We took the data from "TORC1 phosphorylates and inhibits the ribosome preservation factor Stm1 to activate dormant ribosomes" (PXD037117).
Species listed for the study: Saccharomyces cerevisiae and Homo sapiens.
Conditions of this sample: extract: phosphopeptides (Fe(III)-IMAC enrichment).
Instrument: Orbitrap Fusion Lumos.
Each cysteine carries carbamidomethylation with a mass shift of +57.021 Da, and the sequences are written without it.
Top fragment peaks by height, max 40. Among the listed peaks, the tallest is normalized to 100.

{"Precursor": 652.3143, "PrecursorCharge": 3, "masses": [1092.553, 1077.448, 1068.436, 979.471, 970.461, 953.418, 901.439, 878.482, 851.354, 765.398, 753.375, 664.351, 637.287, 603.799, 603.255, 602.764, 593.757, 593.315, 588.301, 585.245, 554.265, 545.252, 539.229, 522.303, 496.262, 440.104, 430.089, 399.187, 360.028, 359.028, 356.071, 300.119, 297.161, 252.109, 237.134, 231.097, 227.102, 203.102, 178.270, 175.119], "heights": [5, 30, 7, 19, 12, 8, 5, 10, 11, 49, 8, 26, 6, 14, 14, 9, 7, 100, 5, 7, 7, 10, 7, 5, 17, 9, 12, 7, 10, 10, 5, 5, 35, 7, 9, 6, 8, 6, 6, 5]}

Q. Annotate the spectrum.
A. y1+ 175.119 | y4+ 496.262 | y5+ 593.315 | y5++ 297.161 | y6+ 664.351 | y7+ 765.398 | y8+ 878.482 | b2+ 231.097 | b7+ 851.354 | b9+ 1077.448 | b9++ 539.229 | b3-H3PO4+ 300.119 | b4-H3PO4+ 399.187 | b7-H3PO4+ 753.375 | b9-H3PO4+ 979.471 | b10-H3PO4+ 1092.553 | b11-H2O++ 637.287 | a2+ 203.102 | PE internal 227.102

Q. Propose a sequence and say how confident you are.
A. TES(+79.97)VKPEPEITAPPHSR
ID confidence: 0.90
Runners-up: T(+79.97)ESVKPEPEITAPPHSR (0.05)
The fragments leave the site open.

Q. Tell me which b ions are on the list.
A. b2, b7 and b9.

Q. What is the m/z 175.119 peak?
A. Ion y1+ is the peak at m/z 175.119: the last residue (R), charge 1+.

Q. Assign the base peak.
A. The annotation at m/z 593.315 is y5+, which stands for the last 5 residues (PPHSR), charge 1+.

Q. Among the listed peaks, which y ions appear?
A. y1, y4, y5, y6, y7 and y8.